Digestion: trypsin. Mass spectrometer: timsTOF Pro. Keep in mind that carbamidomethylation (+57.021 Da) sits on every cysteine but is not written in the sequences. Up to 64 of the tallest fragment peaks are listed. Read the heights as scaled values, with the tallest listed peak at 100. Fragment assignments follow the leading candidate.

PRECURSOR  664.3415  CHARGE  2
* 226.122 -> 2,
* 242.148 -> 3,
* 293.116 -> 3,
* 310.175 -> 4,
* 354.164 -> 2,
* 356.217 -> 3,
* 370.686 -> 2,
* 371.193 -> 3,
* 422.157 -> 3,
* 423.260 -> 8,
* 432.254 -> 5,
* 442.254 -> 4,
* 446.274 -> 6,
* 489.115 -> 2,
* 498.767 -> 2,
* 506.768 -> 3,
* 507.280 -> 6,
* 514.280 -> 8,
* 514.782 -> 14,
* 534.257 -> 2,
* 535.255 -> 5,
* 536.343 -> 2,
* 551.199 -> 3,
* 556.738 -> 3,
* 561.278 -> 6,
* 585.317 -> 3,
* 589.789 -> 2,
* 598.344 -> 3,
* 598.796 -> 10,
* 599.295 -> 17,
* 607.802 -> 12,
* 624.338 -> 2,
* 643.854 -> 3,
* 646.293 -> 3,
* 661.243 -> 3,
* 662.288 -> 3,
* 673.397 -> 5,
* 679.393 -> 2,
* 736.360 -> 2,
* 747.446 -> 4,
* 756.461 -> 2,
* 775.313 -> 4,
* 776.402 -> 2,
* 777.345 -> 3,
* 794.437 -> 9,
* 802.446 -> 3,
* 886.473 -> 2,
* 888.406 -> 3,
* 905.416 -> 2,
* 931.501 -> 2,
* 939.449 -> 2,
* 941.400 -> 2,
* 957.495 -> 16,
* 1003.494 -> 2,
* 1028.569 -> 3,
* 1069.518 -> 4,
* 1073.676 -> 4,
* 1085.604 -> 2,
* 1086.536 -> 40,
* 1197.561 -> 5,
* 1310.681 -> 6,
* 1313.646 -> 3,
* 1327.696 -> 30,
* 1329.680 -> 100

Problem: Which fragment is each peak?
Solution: 242.148: b2, 310.175: y2, 354.164: b3-NH3, 356.217: EIL internal, 371.193: b3, 422.157: EYE internal, 423.260: y3, 534.257: b4, 535.255: y8-NH3^2, 536.343: y4, 551.199: EYEE internal, 598.796: y9-H2O^2, 599.295: y9-NH3^2, 607.802: y9^2, 775.313: b6-NH3, 794.437: y6, 888.406: b7-NH3, 905.416: b7, 957.495: y7, 1069.518: y8-NH3, 1086.536: y8, 1197.561: y9-NH3

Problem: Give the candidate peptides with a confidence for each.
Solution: IQEYEEILYK 0.99

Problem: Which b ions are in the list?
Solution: b2, b3, b4 and b7.

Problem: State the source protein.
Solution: Coiled-coil domain-containing protein 141 (Ccdc141, E9Q8Q6), residues 779 to 788.

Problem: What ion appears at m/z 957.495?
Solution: m/z: 957.495 | Ion: y7 | Description: the last 7 residues (YEEILYK), charge 1+

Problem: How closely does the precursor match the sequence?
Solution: Theoretical m/z 664.3426; mass error -1.7 ppm.